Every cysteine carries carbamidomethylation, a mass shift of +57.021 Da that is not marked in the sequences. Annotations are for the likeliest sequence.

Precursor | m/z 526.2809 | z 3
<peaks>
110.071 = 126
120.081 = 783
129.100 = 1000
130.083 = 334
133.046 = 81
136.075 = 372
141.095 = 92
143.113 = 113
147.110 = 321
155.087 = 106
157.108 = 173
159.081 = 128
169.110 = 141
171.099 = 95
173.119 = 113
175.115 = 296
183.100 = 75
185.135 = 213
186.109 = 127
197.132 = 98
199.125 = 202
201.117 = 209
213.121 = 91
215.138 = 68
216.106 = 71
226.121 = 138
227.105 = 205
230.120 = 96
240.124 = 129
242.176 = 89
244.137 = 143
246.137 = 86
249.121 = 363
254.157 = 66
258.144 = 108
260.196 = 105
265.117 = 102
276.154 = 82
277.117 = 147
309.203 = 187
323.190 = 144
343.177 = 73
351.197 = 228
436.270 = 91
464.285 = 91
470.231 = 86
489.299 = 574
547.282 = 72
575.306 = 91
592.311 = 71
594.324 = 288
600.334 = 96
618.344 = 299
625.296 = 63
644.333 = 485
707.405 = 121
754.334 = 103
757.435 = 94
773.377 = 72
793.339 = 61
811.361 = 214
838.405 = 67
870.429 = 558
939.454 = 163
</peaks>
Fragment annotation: 547.28 (y4), 644.33 (y5), 773.38 (y6), 870.43 (y7), 594.32 (b6), 707.41 (b7), 157.11 (y1-H2O), 226.12 (b2-H2O), 227.11 (b2-NH3)
Match: KDPGPVIPEPEKDR, high, 90%
PTMs: none | Error: -3.0 ppm | Matched intensity: 18% | Source protein: Microtubule-associated protein 6 (Map6, Q7TSJ2) | Taxon: Mus musculus | Neutral mass: 1575.821 Da | Order not shown by the fragments: K1-V6, E11-R14

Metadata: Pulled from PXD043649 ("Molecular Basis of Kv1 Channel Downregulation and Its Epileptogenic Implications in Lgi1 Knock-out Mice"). Sample source (organism): Mus musculus. The protein sample was treated with trypsin for digestion. MS/MS acquired on Q Exactive.